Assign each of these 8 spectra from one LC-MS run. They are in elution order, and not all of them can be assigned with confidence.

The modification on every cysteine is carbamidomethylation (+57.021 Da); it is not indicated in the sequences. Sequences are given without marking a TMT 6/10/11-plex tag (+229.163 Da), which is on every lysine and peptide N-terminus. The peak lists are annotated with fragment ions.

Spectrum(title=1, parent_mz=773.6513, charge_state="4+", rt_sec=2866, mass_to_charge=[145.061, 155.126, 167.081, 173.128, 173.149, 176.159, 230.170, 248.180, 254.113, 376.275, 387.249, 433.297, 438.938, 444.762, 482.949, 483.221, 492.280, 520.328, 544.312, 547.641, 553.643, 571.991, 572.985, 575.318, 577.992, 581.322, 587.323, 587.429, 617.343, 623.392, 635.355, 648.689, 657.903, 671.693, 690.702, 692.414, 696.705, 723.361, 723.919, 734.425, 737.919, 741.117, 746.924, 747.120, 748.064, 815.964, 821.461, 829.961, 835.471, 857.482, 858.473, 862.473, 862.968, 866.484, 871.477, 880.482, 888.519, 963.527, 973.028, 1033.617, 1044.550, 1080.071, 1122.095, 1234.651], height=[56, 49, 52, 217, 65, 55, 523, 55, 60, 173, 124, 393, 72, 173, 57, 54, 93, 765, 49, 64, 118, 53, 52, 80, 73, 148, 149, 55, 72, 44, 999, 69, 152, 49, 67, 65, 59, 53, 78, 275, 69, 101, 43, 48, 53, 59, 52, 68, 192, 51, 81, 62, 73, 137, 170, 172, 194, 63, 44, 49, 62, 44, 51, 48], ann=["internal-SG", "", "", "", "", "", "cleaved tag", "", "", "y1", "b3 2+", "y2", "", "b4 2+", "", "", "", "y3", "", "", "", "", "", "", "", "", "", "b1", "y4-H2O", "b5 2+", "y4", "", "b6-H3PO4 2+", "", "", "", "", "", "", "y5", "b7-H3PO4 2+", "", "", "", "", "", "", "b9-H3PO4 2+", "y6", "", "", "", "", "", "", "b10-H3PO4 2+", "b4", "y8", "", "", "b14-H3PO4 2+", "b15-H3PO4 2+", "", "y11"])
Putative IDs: {"KADDKS[Phospho]CPSTPSSGATVDSGK": 0.90, "KADDKSCPS[Phospho]TPSSGATVDSGK": 0.05}

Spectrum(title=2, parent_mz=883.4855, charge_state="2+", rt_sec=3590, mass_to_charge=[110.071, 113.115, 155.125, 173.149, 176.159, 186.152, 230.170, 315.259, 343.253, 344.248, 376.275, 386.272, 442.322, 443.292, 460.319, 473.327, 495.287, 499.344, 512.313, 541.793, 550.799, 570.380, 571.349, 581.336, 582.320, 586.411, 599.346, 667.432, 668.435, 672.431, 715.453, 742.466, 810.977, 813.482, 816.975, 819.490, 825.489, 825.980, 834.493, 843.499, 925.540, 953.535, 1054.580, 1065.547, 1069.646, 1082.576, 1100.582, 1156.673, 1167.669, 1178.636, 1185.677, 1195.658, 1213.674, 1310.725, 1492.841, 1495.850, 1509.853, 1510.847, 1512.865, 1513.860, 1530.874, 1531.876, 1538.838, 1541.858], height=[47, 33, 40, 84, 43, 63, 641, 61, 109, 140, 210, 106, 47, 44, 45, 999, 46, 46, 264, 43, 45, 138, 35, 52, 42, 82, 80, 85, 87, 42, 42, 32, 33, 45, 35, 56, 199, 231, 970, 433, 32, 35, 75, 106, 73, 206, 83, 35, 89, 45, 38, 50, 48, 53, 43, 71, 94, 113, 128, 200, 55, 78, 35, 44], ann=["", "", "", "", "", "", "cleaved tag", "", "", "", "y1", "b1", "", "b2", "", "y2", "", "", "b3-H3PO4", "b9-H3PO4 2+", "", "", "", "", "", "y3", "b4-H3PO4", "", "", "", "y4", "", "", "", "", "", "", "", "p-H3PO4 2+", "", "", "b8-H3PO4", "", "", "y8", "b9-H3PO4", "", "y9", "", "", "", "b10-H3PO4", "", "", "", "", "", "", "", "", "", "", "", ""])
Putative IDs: {"RGS[Phospho]SPGSLEIPK": 0.90, "RGSS[Phospho]PGSLEIPK": 0.10}
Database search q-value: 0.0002

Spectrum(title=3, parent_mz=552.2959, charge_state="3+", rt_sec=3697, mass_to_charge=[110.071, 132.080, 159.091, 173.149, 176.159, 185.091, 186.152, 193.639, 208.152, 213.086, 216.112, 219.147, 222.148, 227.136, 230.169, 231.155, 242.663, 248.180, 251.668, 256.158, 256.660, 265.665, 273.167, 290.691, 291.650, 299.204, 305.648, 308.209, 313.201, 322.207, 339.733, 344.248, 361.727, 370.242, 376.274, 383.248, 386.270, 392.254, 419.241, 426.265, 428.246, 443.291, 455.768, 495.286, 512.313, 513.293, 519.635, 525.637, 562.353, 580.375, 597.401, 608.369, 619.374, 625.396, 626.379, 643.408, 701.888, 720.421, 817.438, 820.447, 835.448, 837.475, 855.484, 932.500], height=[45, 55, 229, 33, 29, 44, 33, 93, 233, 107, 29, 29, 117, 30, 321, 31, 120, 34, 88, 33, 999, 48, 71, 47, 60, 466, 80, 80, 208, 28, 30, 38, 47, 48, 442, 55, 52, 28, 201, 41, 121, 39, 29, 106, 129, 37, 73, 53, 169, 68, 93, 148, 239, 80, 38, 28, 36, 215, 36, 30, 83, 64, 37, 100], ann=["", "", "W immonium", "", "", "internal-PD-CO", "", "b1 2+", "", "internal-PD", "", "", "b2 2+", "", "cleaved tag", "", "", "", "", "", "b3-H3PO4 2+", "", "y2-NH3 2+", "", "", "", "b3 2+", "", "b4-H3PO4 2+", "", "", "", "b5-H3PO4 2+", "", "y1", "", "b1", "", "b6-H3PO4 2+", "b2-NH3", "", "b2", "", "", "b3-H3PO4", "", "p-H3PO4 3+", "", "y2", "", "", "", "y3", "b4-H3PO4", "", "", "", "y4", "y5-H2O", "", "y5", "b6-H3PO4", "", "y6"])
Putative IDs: {"RGS[Phospho]LPDTGWK": 0.99}

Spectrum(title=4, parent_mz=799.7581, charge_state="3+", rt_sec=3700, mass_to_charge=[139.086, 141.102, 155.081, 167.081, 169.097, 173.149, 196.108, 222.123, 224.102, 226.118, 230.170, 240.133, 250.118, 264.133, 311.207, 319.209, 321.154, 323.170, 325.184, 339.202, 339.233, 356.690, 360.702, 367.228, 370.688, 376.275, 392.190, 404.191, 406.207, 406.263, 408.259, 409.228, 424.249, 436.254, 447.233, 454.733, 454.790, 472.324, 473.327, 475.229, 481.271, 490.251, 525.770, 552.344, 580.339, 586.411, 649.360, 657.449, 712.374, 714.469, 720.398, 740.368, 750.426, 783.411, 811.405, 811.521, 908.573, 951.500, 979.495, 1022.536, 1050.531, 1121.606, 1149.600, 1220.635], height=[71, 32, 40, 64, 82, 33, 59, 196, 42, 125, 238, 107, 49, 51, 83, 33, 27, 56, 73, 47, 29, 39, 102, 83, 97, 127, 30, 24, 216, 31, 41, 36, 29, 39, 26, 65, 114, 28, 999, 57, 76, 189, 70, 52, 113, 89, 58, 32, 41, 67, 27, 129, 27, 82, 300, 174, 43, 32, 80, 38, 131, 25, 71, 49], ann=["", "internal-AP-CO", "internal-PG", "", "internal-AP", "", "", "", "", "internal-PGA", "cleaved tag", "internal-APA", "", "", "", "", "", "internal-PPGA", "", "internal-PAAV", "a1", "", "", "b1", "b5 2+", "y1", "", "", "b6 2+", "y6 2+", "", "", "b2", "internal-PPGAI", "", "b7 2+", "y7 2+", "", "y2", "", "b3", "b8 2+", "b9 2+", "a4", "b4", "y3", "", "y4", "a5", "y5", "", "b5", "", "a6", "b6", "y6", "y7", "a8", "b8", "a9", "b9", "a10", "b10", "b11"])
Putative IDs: {"HGGVCAPAAVAT[Phospho]SPPGAIPK selected as M+1": 0.90}

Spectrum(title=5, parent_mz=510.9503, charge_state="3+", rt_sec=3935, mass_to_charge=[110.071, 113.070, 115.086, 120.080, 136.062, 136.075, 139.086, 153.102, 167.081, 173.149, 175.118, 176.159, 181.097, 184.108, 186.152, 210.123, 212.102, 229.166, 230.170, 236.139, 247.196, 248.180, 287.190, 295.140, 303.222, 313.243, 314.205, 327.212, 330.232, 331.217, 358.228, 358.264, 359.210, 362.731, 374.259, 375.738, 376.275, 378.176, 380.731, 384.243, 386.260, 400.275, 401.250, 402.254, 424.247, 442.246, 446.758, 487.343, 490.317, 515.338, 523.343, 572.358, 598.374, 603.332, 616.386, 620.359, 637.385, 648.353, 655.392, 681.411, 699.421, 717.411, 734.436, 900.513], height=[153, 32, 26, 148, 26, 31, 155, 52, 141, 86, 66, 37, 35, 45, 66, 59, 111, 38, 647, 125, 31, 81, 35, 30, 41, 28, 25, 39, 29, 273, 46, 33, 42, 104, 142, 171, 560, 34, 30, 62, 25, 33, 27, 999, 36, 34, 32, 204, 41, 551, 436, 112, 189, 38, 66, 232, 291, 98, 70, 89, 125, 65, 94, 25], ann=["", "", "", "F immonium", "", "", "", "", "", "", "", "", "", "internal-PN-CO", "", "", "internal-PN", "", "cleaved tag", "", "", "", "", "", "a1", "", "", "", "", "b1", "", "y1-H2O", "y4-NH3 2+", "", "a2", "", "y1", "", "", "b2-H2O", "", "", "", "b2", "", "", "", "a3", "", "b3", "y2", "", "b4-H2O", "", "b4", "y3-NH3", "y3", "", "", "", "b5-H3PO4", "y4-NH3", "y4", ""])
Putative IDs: {"TAITT[Phospho]PNFK": 0.95}
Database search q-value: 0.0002

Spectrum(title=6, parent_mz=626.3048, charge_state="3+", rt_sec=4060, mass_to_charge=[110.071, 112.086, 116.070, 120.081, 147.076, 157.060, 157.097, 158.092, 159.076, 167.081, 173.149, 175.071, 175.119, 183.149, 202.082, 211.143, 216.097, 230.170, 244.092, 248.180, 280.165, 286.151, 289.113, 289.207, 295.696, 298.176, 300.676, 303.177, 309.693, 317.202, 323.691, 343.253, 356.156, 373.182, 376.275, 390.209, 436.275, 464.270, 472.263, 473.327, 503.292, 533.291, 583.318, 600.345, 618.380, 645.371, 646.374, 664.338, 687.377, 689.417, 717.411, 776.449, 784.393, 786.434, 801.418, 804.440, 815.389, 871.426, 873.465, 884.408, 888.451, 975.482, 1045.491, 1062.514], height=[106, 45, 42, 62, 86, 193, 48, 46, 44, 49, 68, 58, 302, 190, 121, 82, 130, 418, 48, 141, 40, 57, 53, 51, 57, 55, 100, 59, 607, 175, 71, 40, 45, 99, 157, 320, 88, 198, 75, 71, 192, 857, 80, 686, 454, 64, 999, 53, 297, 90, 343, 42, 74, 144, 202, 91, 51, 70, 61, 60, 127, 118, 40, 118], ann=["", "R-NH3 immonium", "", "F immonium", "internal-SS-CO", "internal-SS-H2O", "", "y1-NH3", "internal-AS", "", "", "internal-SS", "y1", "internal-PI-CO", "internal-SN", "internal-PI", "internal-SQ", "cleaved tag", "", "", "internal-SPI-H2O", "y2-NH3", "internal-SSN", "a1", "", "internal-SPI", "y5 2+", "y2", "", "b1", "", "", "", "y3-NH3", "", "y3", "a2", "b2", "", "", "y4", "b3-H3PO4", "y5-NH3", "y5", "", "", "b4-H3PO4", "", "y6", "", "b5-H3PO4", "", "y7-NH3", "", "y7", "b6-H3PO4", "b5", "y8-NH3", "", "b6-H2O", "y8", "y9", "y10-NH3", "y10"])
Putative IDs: {"SFS[Phospho]LASSSNSPISQR": 0.99}
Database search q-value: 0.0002

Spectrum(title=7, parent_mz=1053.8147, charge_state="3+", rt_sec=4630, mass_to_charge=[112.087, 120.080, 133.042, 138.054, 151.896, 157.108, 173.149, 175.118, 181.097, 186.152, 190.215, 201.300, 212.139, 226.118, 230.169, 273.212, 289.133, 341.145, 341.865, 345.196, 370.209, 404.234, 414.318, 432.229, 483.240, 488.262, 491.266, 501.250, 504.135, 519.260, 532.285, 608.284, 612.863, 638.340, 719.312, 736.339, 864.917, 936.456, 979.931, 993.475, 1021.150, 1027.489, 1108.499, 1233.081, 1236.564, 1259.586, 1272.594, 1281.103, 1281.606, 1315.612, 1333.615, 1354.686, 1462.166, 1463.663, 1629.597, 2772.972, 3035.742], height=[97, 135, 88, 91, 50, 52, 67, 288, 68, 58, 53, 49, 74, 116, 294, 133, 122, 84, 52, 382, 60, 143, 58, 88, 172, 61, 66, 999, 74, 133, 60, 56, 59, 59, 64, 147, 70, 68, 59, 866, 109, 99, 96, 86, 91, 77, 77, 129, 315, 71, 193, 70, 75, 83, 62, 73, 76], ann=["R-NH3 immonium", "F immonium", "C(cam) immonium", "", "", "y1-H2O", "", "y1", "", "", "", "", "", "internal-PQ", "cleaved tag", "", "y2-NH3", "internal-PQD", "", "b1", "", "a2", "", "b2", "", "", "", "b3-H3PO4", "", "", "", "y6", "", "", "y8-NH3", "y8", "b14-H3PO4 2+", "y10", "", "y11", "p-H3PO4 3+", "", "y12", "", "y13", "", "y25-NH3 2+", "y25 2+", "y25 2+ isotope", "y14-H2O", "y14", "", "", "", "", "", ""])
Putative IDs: {"DSS[Phospho]PPGPRPTAFFCPQDGSLGAGSSAMR": 0.75, "DSSPPGPRPT[Phospho]AFFCPQDGSLGAGSSAMR": 0.10}

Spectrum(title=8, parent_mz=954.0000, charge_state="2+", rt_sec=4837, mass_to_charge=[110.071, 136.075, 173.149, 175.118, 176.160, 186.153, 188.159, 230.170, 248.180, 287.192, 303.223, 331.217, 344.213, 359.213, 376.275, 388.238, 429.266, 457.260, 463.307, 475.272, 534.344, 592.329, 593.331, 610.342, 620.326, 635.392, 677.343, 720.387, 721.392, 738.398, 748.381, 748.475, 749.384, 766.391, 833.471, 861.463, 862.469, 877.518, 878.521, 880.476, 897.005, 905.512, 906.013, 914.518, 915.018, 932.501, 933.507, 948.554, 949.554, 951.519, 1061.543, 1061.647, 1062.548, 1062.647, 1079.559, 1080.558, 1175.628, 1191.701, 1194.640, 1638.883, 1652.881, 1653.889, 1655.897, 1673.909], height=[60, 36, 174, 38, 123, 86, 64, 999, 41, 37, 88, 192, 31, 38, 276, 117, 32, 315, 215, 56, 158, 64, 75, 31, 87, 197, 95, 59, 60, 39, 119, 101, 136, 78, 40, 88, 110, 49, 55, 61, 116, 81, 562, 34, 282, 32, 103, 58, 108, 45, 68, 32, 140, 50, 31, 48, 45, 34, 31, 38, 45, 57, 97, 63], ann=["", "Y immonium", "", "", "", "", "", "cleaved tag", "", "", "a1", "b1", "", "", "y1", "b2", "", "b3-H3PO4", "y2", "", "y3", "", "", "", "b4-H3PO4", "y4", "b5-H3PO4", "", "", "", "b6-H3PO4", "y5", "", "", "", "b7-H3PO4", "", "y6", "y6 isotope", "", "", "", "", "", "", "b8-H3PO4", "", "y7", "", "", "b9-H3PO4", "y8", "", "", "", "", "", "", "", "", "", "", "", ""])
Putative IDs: {"TGS[Phospho]YGALAEITASK": 0.99}

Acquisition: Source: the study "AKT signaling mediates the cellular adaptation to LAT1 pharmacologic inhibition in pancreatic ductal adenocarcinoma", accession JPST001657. The sample was prepared from Homo sapiens. Protein cleavage by trypsin. The mass spectrometer used for acquisition was Q Exactive.